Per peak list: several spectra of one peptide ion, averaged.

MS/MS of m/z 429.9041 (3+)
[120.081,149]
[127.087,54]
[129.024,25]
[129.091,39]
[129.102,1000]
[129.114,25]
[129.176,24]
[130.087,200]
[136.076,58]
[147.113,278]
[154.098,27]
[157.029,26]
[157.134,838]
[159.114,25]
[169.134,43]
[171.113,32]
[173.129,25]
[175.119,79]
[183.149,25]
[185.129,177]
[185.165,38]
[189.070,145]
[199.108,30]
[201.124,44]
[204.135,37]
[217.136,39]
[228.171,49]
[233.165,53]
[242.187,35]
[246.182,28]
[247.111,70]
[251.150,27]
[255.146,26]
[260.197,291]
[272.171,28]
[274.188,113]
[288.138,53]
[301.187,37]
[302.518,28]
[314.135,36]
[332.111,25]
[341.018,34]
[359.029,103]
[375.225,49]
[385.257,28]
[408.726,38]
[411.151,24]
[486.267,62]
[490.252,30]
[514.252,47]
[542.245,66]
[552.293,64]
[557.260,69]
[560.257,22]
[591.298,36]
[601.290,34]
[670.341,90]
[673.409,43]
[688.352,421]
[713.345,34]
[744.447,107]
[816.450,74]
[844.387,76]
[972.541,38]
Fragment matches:
- y1, 147.113
- y2, 260.197
- y3, 375.225
- y4, 490.252
- y5, 591.298
- y6, 688.352
- y7, 816.450
- y7^2, 408.726
- y9, 972.541
- y10^2, 552.293
- b2, 185.129
- y1-H2O, 129.102
- y1-NH3, 130.087
- y2-H2O, 242.187
- y6-H2O, 670.341
- a2, 157.134
- PT-CO internal, 171.113
- MG internal, 189.070
- PT internal, 199.108
- VK internal, 228.171
- MGV internal, 288.138
- PTD internal, 314.135
- TDD internal, 332.111
- PTDDL internal, 542.245
Leading candidate: AIMGVKPTDDLK - high, 99%
PTMs: none
Chemical formula: C56H98N14O18S
Share of listed intensity explained: 69%
Bonds covered: 9 of 11
Residues the ladder does not order: A1-I2, G4-V5

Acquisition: Organism: Escherichia coli. Tandem mass spectra were obtained by HCD.